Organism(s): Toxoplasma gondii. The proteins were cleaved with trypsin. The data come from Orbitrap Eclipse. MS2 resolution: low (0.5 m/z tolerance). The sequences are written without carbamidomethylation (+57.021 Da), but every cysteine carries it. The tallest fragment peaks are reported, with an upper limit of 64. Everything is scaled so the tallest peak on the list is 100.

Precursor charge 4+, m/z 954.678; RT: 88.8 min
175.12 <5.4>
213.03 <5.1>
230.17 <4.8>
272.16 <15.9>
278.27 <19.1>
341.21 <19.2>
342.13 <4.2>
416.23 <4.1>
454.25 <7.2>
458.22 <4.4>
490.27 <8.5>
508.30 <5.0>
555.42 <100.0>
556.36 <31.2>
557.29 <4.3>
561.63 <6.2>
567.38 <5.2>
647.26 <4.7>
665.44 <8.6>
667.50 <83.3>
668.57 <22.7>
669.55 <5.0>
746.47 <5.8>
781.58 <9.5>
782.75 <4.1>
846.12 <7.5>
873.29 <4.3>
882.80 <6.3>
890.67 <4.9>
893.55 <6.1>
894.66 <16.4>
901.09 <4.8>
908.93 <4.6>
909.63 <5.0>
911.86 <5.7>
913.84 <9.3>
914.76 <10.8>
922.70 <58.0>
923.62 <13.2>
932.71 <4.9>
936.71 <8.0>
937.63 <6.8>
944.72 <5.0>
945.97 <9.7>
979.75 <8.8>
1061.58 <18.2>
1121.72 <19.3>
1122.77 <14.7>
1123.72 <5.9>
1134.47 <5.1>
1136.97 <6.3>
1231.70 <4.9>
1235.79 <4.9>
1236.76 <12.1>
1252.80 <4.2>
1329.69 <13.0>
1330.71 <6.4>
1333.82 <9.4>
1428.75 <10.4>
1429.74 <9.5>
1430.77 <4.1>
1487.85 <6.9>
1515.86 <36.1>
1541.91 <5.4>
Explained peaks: y1 175.12, b2-H2O or y2 272.16, y5^2 278.27, b4-NH3 490.27, y5 555.42, y5 13C 556.36, y10^2 561.63, b6-H2O 647.26, b12^2 or b6 665.44, y6 668.57, y6 13C 669.55, b7-H2O 746.47, y7 781.58, y7 13C 782.75, y8 909.63, b17^2 936.71, y16^2 944.72, y10 1121.72, y10 13C 1122.77, b12 1329.69, b12 13C 1330.71, b13 1428.75, b13 13C 1429.74, b14 1541.91
Likeliest peptide: (ac)-SCCGGTVAEHEVVLDNTGDM(ox)DEM(ox)LPDQLIPSVPR 0.90
Formula: C156H251N43O60S4
Monoisotopic mass: 3814.6794 Da
Backbone bonds with an ion: 11 of 33
Neutral mass: 3814.683 Da
Order not fixed by the main ion series: S1-V12, D15-T17, D19-L24, P25-D26, P30-P33